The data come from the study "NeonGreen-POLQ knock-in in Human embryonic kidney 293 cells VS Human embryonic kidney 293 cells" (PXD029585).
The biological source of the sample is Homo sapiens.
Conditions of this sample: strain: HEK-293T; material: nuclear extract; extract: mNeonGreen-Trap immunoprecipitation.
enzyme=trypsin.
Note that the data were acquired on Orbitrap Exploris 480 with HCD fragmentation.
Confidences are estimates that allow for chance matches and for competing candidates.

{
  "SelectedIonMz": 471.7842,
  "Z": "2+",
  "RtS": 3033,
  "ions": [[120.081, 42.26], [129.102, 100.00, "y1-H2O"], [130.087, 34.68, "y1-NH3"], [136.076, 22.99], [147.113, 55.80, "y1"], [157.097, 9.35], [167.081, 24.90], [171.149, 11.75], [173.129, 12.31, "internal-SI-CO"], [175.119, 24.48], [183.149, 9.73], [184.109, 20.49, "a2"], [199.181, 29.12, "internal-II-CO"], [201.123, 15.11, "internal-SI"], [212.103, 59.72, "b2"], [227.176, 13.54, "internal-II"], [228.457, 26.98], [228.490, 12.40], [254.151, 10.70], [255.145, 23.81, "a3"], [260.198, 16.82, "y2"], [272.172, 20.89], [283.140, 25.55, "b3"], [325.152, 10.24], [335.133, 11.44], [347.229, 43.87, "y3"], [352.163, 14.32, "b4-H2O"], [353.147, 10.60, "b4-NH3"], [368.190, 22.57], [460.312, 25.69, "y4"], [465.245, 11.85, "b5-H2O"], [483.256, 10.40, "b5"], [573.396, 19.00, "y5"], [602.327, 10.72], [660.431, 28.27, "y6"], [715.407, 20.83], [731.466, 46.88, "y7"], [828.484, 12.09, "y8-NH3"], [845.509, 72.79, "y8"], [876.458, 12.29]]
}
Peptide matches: {"PNASIISLK": "99%"}
Modifications: none
Monoisotopic mass: 941.5546 Da
Cleavages seen: 8 of 8
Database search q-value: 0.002
Protein's organism: Homo sapiens
Cleavage: one end was not made by the enzyme